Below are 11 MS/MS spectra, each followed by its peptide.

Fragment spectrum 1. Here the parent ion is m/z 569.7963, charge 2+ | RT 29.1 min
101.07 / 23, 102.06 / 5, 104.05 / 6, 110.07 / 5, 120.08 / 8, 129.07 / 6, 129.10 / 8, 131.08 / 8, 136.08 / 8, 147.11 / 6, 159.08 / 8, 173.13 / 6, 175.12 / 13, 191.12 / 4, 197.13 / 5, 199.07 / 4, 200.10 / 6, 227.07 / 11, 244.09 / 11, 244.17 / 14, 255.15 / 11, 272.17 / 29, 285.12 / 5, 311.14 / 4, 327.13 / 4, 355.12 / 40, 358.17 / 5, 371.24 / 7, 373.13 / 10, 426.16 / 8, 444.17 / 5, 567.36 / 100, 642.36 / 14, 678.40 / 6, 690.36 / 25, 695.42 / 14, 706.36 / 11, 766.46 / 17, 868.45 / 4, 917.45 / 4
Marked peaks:
- 175.12: y(1) +R
- 272.17: y(2) +P
- 371.24: y(3) +V
- 567.36: y(5) +PV
- 695.42: y(6) +Q
- 766.46: y(7) +A
- 373.13: b(3) +EDQ
- 444.17: b(4) +A
- 255.15: y(2)-17
- 678.40: y(6)-17
- 227.07: b(2)-18
- 355.12: b(3)-18
- 426.16: b(4)-18
- 102.06: a(1)
- 197.13: int(PV)
- 200.10: int(QA)
- 244.09: int(DQ)
- 101.07: imm. Q
Candidate sequences:
1. EDQAQPVVPR - 0.99
Species: Drosophila melanogaster

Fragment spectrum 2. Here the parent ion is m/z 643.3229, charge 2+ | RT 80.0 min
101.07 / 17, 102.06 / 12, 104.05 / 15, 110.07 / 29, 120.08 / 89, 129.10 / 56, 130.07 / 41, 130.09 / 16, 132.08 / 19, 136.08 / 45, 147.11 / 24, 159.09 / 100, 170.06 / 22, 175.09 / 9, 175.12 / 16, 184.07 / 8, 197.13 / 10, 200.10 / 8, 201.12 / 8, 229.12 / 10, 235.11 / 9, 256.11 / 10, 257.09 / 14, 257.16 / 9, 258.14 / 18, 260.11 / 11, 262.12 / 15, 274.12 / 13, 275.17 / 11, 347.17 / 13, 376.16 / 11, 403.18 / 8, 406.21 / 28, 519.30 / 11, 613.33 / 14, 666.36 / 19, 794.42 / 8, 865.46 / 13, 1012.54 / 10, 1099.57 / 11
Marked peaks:
- 147.11: y(1) +K
- 275.17: y(2) +Q
- 406.21: y(3) +M
- 519.30: y(4) +I
- 666.36: y(5) +F
- 794.42: y(6) +Q
- 865.46: y(7) +A
- 1012.54: y(8) +F
- 1099.57: y(9) +S
- 274.12: b(2) +WS
- 129.10: y(1)-18
- 130.09: y(1)-17
- 257.16: y(2)-18
- 258.14: y(2)-17
- 256.11: b(2)-18
- 403.18: b(3)-18
- 200.10: int(AQ)
- 235.11: int(SF)
- 260.11: int(MQ)
- 347.17: int(FAQ)
- 101.07: imm. Q
- 104.05: imm. M
- 120.08: imm. F
- 159.09: imm. W
Candidate sequences:
1. WSFAQFIMQK - 0.99

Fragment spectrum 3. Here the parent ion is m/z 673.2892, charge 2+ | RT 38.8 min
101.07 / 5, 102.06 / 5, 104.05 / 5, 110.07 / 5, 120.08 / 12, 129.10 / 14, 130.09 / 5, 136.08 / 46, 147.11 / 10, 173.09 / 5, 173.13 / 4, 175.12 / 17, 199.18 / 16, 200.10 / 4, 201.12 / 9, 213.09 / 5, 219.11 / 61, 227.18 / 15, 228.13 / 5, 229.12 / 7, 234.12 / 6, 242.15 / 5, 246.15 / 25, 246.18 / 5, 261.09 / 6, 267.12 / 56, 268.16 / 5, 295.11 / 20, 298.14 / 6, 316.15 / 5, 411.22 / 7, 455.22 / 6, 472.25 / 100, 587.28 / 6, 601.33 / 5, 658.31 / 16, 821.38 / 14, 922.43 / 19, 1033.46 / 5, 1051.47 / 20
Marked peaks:
- 175.12: y(1) +R
- 246.15: y(2) +A
- 472.25: y(4) +PE
- 587.28: y(5) +D
- 658.31: y(6) +A
- 821.38: y(7) +Y
- 922.43: y(8) +T
- 1051.47: y(9) +E
- 295.11: b(2) +YM
- 455.22: y(4)-17
- 1033.46: y(9)-18
- 267.12: a(2)
- 213.09: int(DP)
- 261.09: int(ME)
- 298.14: int(PEA)
- 102.06: imm. E
- 104.05: imm. M
- 136.08: imm. Y
Candidate sequences:
1. YMETYADPEAR - 0.99
Species: Drosophila melanogaster

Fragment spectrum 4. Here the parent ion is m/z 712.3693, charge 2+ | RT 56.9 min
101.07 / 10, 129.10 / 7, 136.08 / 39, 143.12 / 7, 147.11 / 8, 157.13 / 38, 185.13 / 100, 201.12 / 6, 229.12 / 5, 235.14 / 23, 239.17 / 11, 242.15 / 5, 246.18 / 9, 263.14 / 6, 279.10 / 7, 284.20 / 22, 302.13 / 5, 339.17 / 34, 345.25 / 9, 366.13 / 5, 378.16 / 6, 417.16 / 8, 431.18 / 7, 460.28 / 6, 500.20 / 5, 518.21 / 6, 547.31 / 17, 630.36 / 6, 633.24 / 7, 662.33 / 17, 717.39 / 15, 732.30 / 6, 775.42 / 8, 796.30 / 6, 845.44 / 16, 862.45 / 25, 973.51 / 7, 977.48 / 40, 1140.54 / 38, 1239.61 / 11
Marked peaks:
- 147.11: y(1) +K
- 246.18: y(2) +V
- 345.25: y(3) +V
- 460.28: y(4) +D
- 547.31: y(5) +S
- 662.33: y(6) +D
- 775.42: y(7) +L
- 862.45: y(8) +S
- 977.48: y(9) +D
- 1140.54: y(10) +Y
- 1239.61: y(11) +V
- 185.13: b(2) +LA
- 284.20: b(3) +V
- 129.10: y(1)-18
- 157.13: a(2)
- 201.12: int(SL)
- 229.12: int(LD)
- 235.14: int(VY-28)
- 263.14: int(VY)
- 279.10: int(YD)
- 302.13: int(SDV)
- 366.13: int(YDS)
- 378.16: int(VYD)
- 417.16: int(DSDV)
- 431.18: int(DSLD)
- 136.08: imm. Y
Candidate sequences:
1. LAVYDSLDSDVVK - 0.99
Species: Drosophila melanogaster

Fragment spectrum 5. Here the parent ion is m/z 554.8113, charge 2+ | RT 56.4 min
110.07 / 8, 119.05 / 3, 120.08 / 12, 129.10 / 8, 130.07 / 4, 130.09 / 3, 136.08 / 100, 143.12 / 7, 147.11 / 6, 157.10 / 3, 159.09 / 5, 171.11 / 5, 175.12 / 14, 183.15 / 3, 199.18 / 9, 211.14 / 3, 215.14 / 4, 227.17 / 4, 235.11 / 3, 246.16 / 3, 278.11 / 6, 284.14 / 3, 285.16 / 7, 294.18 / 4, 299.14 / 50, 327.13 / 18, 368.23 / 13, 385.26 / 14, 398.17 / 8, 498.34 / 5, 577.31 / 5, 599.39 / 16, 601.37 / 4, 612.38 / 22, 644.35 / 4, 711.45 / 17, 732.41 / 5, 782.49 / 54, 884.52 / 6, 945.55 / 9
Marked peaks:
- 175.12: y(1) +R
- 385.26: y(3) +PL
- 498.34: y(4) +I
- 612.38: y(5) +N
- 711.45: y(6) +V
- 782.49: y(7) +A
- 945.55: y(8) +Y
- 327.13: b(2) +YY
- 398.17: b(3) +A
- 368.23: y(3)-17
- 299.14: a(2)
- 143.12: int(AV-28)
- 171.11: int(AV)
- 183.15: int(IP-28)
- 211.14: int(IP)
- 235.11: int(YA)
- 285.16: int(AVN)
- 136.08: imm. Y
Candidate sequences:
1. YYAVNIPLR - 0.99

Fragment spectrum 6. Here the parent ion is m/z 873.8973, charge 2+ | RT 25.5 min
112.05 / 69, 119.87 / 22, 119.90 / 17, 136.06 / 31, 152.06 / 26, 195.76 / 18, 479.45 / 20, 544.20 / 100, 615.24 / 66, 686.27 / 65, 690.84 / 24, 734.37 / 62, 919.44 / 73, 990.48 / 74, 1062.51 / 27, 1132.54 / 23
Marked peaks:
- 734.37: y(7)
- 919.44: y(9) +GQ
- 990.48: y(10) +A
- 1132.54: y(12) +AA
- 544.20: b(7)
- 615.24: b(8) +A
- 686.27: b(9) +A
Candidate sequences:
1. [Gln->pyro-Glu]-QSSSGGGAAAAGQTGQATEK - 0.90
Species: Drosophila melanogaster

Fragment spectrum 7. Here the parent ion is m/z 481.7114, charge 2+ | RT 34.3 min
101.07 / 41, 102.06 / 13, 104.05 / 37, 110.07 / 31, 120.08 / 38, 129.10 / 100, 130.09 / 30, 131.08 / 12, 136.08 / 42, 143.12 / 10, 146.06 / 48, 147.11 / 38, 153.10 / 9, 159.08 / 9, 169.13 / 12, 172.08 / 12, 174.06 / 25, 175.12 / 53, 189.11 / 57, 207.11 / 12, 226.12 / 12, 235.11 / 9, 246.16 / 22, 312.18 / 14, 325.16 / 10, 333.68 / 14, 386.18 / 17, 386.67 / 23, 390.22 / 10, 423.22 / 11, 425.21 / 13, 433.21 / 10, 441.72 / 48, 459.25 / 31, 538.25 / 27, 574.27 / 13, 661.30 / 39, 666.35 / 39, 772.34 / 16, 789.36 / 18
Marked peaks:
- 175.12: y(1) +R
- 312.18: y(2) +H
- 459.25: y(3) +F
- 574.27: y(4) +D
- 661.30: y(5) +S
- 789.36: y(6) +Q
- 174.06: b(1) +[Acetyl]-M
- 772.34: y(6)-17
- 386.18: y(6)-18^2
- 386.67: y(6)-17^2
- 146.06: a(1)
- 101.07: imm. Q
- 104.05: imm. M
- 110.07: imm. H
- 120.08: imm. F
Candidate sequences:
1. [Acetyl]-MQSDFHR - 0.99
Species: Drosophila melanogaster

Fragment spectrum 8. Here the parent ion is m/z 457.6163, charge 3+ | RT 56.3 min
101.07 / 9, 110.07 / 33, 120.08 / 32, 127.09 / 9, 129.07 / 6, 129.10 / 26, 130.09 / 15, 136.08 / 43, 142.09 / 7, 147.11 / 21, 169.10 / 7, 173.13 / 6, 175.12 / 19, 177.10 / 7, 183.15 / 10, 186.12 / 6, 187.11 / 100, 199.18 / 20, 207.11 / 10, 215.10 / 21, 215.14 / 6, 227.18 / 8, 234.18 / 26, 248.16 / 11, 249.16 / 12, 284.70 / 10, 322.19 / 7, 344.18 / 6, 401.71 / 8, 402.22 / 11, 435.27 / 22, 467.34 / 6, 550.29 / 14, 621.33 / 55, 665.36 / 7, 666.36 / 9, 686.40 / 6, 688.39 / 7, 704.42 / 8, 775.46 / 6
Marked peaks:
- 147.11: y(1) +K
- 248.16: y(2) +T
- 704.42: y(6)
- 775.46: y(7) +A
- 129.10: y(1)-18
- 130.09: y(1)-17
- 686.40: y(6)-18
Candidate sequences:
1. RKPLTATELLTK - 0.90
Species: Drosophila melanogaster

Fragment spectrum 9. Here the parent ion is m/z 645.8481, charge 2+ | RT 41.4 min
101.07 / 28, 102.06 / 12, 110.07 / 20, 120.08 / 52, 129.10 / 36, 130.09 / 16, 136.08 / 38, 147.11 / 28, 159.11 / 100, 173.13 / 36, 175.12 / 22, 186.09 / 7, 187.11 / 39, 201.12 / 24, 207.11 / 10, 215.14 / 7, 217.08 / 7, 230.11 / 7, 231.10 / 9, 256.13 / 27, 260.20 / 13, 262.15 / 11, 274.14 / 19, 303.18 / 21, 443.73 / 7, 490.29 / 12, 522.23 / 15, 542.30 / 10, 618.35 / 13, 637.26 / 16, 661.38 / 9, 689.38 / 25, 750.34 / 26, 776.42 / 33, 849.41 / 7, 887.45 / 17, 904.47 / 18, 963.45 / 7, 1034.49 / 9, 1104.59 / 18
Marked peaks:
- 147.11: y(1) +K
- 260.20: y(2) +L
- 490.29: y(4) +TE
- 618.35: y(5) +Q
- 689.38: y(6) +A
- 776.42: y(7) +S
- 904.47: y(8) +Q
- 1104.59: y(10) +SL
- 187.11: b(2) +SV
- 274.14: b(3) +S
- 129.10: y(1)-18
- 130.09: y(1)-17
- 887.45: y(8)-17
- 443.73: y(8)-18^2
- 256.13: b(3)-18
- 159.11: a(2)
- 173.13: int(SL-28)
- 201.12: int(SL)
- 230.11: int(QT)
- 231.10: int(TE)
- 101.07: imm. Q
- 102.06: imm. E
Candidate sequences:
1. SVSLQSAQTELK - 0.99
Species: Drosophila melanogaster

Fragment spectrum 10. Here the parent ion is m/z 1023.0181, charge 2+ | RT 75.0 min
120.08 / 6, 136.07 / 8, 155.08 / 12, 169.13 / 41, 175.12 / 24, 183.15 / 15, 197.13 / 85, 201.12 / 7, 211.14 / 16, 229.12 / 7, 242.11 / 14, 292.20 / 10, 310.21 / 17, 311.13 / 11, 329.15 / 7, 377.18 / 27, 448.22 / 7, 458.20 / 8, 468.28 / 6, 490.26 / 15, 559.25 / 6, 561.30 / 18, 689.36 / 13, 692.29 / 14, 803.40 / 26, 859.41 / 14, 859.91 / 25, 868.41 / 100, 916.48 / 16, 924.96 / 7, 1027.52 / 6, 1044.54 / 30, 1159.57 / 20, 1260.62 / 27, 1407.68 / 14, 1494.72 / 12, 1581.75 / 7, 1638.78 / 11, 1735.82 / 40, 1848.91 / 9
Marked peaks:
- 175.12: y(1) +R
- 377.18: y(3) +SD
- 490.26: y(4) +L
- 561.30: y(5) +A
- 689.36: y(6) +Q
- 803.40: y(7) +N
- 916.48: y(8) +L
- 1044.54: y(9) +Q
- 1159.57: y(10) +D
- 1260.62: y(11) +T
- 1407.68: y(12) +F
- 1494.72: y(13) +S
- 1581.75: y(14) +S
- 1638.78: y(15) +G
- 1735.82: y(16) +P
- 868.41: y(16)^2
- 1848.91: y(17) +L
- 924.96: y(17)^2
- 197.13: b(2) +VP
- 310.21: b(3) +L
- 1027.52: y(9)-17
- 859.41: y(16)-18^2
- 859.91: y(16)-17^2
- 292.20: b(3)-18
- 169.13: a(2)
- 183.15: int(PL-28)
- 201.12: int(LS)
- 211.14: int(PL)
- 242.11: int(PGS)
- 329.15: int(PGSS)
- 120.08: imm. F
Candidate sequences:
1. VPLPGSSFTDQLNQALSDR - 0.99

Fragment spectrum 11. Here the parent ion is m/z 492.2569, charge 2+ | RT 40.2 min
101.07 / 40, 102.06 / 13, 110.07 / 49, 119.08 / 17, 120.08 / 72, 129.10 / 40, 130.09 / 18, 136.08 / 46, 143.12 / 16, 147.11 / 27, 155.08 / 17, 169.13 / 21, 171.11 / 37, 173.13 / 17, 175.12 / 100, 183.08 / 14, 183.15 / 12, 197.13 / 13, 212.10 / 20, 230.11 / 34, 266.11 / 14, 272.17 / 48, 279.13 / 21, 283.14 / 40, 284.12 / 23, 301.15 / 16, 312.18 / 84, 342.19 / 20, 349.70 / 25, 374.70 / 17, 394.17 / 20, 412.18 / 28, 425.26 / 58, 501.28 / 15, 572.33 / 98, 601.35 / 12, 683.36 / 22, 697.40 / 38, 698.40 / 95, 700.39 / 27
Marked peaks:
- 175.12: y(1) +R
- 312.18: y(2) +H
- 425.26: y(3) +I
- 572.33: y(4) +F
- 700.39: y(5) +Q
- 183.08: b(2) +[Gln->pyro-Glu]-QA
- 284.12: b(3) +T
- 412.18: b(4) +Q
- 683.36: y(5)-17
- 342.19: y(5)-17^2
- 266.11: b(3)-18
- 394.17: b(4)-18
- 155.08: a(2)
- 212.10: int(TQ-18)
- 230.11: int(TQ)
- 283.14: int(ATQ-18)
- 301.15: int(ATQ)
- 101.07: imm. Q
- 110.07: imm. H
- 120.08: imm. F
Candidate sequences:
1. [Gln->pyro-Glu]-QATQFIHR - 0.99
Species: Drosophila melanogaster

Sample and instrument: Source species: Drosophila melanogaster. Cleaved with trypsin. MS2 spectra: HCD, acquired on Q Exactive.